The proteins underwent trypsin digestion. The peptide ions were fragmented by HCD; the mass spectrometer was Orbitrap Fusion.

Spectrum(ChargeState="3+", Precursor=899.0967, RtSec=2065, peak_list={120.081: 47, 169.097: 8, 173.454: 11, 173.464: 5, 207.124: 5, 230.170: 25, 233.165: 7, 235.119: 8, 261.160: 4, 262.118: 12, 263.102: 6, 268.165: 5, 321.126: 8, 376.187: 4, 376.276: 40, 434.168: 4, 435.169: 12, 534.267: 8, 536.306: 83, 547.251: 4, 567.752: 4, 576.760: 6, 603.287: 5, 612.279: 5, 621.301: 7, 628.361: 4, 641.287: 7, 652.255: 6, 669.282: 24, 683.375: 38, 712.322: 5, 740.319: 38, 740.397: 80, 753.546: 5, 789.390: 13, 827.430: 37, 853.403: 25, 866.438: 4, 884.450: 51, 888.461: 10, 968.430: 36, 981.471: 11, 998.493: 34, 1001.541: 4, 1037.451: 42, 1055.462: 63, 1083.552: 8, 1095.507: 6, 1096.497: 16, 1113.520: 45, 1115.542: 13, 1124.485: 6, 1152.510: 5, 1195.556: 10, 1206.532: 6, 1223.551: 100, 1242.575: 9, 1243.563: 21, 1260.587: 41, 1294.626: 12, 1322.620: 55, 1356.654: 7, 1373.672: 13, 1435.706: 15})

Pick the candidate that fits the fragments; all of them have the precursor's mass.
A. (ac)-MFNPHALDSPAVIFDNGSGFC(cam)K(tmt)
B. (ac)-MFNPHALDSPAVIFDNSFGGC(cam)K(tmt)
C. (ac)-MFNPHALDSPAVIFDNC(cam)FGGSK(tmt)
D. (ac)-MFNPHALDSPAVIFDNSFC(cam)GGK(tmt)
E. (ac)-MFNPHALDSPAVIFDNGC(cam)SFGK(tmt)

A, which is (ac)-MFNPHALDSPAVIFDNGSGFC(cam)K(tmt). The b and y ions that match come to 23 for A, 20 for B, 19 for C, 19 for D and 20 for E.

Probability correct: 99%
Peak identities: [(376.276, "y1"), (536.306, "y2"), (683.375, "y3"), (740.397, "y4"), (827.430, "y5"), (884.450, "y6"), (998.493, "y7"), (1113.520, "y8"), (1260.587, "y9"), (1373.672, "y10"), (321.126, "b2"), (435.169, "b3"), (669.282, "b5"), (740.319, "b6"), (853.403, "b7"), (968.430, "b8"), (1055.462, "b9"), (1152.510, "b10"), (576.760, "b10^2"), (1223.551, "b11"), (612.279, "b11^2"), (1322.620, "b12"), (1435.706, "b13"), (866.438, "y6-H2O"), (981.471, "y7-NH3"), (1095.507, "y8-H2O"), (1096.497, "y8-NH3"), (1242.575, "y9-H2O"), (1243.563, "y9-NH3"), (1356.654, "y10-NH3"), (652.255, "b5-NH3"), (1037.451, "b9-H2O"), (567.752, "b10-H2O^2"), (1206.532, "b11-NH3"), (641.287, "a5"), (712.322, "a6"), (1195.556, "a11"), (1294.626, "a12"), (169.097, "internal-PA"), (207.124, "internal-PH-CO"), (233.165, "internal-IF-CO"), (235.119, "internal-PH"), (261.160, "internal-IF"), (262.118, "internal-FN"), (263.102, "internal-FD"), (268.165, "internal-PAV"), (376.187, "internal-IFD"), (434.168, "internal-FDNG"), (534.267, "internal-PHALD"), (621.301, "internal-PHALDS"), (120.081, "Imm-F"), (230.170, "whole tag")]